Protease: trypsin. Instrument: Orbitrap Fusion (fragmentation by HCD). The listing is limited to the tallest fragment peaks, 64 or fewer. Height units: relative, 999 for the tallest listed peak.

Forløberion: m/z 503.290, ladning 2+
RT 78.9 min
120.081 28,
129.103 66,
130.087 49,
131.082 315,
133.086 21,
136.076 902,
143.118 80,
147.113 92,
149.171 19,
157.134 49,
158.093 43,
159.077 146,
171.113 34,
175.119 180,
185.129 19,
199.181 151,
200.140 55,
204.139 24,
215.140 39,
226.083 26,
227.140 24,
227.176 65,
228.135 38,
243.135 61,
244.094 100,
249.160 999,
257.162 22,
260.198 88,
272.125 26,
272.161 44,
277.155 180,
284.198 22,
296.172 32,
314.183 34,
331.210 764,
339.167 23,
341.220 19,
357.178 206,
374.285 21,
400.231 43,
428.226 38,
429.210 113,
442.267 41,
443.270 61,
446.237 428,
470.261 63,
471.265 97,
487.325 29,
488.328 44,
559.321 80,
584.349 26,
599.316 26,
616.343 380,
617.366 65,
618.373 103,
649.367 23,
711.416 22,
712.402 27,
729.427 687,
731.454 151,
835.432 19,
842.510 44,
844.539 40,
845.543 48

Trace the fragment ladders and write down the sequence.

The precursor at m/z 503.290 with charge 2+ has a neutral mass of 1004.565 Da.

The y series is read from the C-terminus and starts from water plus a proton (19.018):
y1 175.119: +156.101 = R
y(n) 331.210: +156.091 = possibly R, or G + V (order not shown)
y(n) 446.237: +115.027 = D
y(n) 559.321: +113.084 = L/I
y(n) 616.343: +57.022 = G
y(n) 729.427: +113.084 = L/I
y(n) 842.510: +113.083 = L/I
From: last y ion; to: whole peptide (MH+); difference: 163.06 = Y

Combined: YLLGLD{156.091}R. These steps give only the mass of each gap. L = Leu or Ile.

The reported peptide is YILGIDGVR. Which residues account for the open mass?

156.091 Da is GV, whose residues add up to 156.090.
Total: 1004.565 Da calculated, 1004.565 Da from the precursor.

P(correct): 99%
Peak labels: [(249.160, "a2"), (136.076, "immonium Y"), (331.210, "y3"), (729.427, "y7"), (446.237, "y4"), (616.343, "y6"), (175.119, "y1"), (277.155, "b2"), (199.181, "internal-IL-CO"), (429.210, "y4-NH3"), (559.321, "y5"), (143.118, "internal-LG-CO"), (227.176, "internal-IL"), (842.510, "y8"), (158.093, "y1-NH3"), (428.226, "y4-H2O"), (171.113, "internal-LG"), (314.183, "y3-NH3"), (712.402, "y7-NH3"), (599.316, "y6-NH3"), (272.125, "internal-DGV"), (711.416, "y7-H2O"), (284.198, "internal-ILG"), (257.162, "y2-NH3")]